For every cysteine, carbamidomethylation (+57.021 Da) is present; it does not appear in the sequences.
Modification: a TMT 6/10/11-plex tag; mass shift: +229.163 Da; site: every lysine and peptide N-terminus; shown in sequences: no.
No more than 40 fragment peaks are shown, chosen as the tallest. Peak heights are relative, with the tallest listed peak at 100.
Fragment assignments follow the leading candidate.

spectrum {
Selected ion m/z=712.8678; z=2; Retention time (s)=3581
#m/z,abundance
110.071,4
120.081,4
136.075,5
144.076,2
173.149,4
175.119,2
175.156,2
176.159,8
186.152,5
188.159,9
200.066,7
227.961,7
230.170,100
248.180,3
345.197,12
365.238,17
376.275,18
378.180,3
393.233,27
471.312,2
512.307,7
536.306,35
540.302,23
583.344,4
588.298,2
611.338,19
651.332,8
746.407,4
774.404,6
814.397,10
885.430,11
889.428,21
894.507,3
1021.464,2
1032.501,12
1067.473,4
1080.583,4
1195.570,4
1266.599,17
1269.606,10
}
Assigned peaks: 120.08 = F immonium | 136.08 = Y immonium | 230.17 = tag ion | 365.24 = a1 | 376.28 = y1 | 393.23 = b1 | 512.31 = a2 | 536.31 = y2 | 540.30 = b2 | 583.34 = a3 | 611.34 = b3 | 651.33 = y3 | 746.41 = a4 | 774.40 = b4 | 814.40 = y4 | 885.43 = y5 | 889.43 = b5 | 1032.50 = y6
Rank 1: YFAYDCK (prob. 99%)
Mods: only the fixed ones; Matched intensity: 74%; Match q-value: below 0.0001; Protein match: Laminin subunit beta-1 (LanB1, P11046); Protein positions: 183-189; Organism: Drosophila melanogaster

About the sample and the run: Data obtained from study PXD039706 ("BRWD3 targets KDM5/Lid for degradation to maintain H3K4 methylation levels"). Sample from Drosophila melanogaster. Experimental condition: material: embryos; time: 18-24 h after egg laying; extract: anti-HA immunoprecipitation; mixed conditions: BRWD3-HA IP and Oregon-R control IP, 3 replicates each. Proteins were digested with trypsin. Mass spectrometer: Orbitrap Fusion. Fragmentation method: HCD.